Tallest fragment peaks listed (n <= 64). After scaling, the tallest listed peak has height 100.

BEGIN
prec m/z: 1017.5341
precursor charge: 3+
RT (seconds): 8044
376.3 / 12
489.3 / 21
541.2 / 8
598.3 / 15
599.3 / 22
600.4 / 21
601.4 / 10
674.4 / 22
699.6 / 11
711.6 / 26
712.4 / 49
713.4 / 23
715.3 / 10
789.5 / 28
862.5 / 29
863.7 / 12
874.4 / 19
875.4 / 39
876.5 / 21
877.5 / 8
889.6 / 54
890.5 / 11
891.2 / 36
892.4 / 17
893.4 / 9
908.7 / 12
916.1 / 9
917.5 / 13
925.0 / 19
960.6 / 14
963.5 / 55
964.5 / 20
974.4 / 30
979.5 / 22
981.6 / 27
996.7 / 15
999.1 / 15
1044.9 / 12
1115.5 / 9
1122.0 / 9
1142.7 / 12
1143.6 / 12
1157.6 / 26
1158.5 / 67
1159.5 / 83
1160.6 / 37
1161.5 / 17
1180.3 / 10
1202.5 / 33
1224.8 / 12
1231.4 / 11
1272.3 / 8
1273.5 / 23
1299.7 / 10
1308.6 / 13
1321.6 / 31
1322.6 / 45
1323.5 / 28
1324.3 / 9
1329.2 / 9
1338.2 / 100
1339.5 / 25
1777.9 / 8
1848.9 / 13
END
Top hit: (tmt)-ALSVVYTPTFC(nem)QLAC(nem)GQDGQLK(tmt)
Conf.: 99%
Mods: a TMT 6/10/11-plex tag on the N-terminus, N-ethylmaleimide on C11, N-ethylmaleimide on C15 and a TMT 6/10/11-plex tag on K22; Formula: C131[13C]8H218N30[15N]2O40S2; Intensity explained: 38%; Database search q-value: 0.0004; Protein: Ribonucleoprotein PTB-binding 1 (Raver1, Q9CW46); Position in protein: 241-262; Measured neutral mass: 3049.580 Da; Order not fixed by the main ion series: A1-Y6, P8-F10, C11-L13, G19-Q20
Marked peaks: 376.3 [y1 +K(tmt)], 489.3 [y2 +L], 674.4 [y4 +GQ], 789.5 [y5 +D], 917.5 [y6 +Q], 974.4 [y7 +G], 1202.5 [y8 +C(nem)], 1273.5 [y9 +A], 1044.9 [y15^2+], 862.5 [b6], 963.5 [b7 +T], 1308.6 [b10 +PTF], 1777.9 [b13 +C(nem)QL], 889.6 [b13^2+], 1848.9 [b14 +A], 925.0 [b14^2+], 1338.2 [b21^2+], 599.3 [y3-18], 916.1 [b14-18^2+], 1329.2 [b21-18^2+], 863.7 [b6 13C], 964.5 [b7 13C]

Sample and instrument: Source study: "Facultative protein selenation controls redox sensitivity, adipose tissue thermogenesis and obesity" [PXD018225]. Biological source: Mus musculus. Protease for the digest: trypsin. Instrument = LTQ Orbitrap Velos; fragmentation = CID. Fragments were measured at unit resolution, so match them within 0.5 m/z.